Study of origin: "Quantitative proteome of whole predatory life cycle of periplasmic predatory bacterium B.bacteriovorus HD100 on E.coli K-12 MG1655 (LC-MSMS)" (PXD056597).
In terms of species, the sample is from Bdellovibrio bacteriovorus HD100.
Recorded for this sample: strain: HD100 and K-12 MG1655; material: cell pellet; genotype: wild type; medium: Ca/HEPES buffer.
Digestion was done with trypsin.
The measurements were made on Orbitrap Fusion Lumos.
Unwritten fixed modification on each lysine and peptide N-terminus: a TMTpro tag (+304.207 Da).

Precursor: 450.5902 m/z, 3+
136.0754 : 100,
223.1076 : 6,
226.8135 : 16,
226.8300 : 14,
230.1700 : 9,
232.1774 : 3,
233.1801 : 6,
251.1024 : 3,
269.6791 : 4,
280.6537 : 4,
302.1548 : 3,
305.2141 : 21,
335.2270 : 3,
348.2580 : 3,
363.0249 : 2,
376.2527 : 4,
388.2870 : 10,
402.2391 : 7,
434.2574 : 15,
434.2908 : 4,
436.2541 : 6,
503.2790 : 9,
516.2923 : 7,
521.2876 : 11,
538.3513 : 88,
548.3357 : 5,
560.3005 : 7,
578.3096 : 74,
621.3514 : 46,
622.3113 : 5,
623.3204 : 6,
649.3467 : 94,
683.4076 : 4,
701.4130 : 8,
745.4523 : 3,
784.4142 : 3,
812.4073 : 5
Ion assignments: y2 = 538.3513, y2²⁺ = 269.6791, y3 = 701.4130, b1 = 434.2574, b2 = 521.2876, b3 = 578.3096, b4 = 649.3467, b5 = 812.4073, y1-NH3 = 434.2908, y3-H2O = 683.4076, b2-H2O = 503.2790, b3-H2O = 560.3005, a4 = 621.3514, a5 = 784.4142, int(YS-CO) = 223.1076, int(YS) = 251.1024, immonium Y = 136.0754, intact tag = 305.2141
Putative peptide: ESGAYSK - probable
Modifications: only the fixed ones | Elemental formula: C47[13C]14H98N10[15N]4O19 | Monoisotopic mass: 1348.7484 Da | Mass error: +0.3 ppm | Matched intensity: 81% | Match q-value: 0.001 | Source protein: Ubiquinone/menaquinone biosynthesis C-methyltransferase UbiE (ubiE, Q6MHQ3) | Protein positions: 210-216 | Species: Bdellovibrio bacteriovorus | Neutral mass: 1348.749 Da | Residues whose order the peaks leave open: S6-K7